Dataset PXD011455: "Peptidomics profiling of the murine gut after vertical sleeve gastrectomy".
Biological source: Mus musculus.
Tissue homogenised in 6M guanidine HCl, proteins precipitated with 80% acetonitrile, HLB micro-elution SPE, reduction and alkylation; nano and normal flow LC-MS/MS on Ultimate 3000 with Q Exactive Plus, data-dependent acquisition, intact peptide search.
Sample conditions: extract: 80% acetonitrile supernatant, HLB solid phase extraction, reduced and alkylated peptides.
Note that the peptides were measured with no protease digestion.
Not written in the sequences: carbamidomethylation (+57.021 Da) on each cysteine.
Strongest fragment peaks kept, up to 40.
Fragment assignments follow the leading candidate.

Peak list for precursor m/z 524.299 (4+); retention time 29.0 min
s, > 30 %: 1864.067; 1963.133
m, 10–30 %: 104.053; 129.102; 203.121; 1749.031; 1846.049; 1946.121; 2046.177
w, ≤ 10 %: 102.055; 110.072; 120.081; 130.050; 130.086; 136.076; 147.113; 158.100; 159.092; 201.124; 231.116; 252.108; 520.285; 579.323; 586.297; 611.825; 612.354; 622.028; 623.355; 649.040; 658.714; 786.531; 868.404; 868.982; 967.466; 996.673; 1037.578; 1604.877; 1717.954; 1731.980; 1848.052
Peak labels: 147.113 [y1 +K]; 786.531 [y6]; 996.673 [y8 +PL]; 1749.031 [y14]; 1864.067 [y15 +D]; 622.028 [y15^3]; 1963.133 [y16 +V]; 231.116 [b2 +MV]; 129.102 [y1-18]; 130.086 [y1-17]; 1846.049 [y15-18]; 1946.121 [y16-17]; 203.121 [a2]; 104.053 [imm(M)]; 159.092 [imm(W)]
Candidate peptides:
  MVDNWRPAQPLKNRKIK (0.90)
PTMs: none
Calculated monoisotopic mass: 2093.1680 Da
Bonds covered: 6 of 16
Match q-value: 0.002
Protein: Carbonic anhydrase 2 (Ca2, P00920)
Precursor neutral mass: 2093.167 Da
Order not fixed by the main ion series: N4-Q9, P10-L11, K12-I16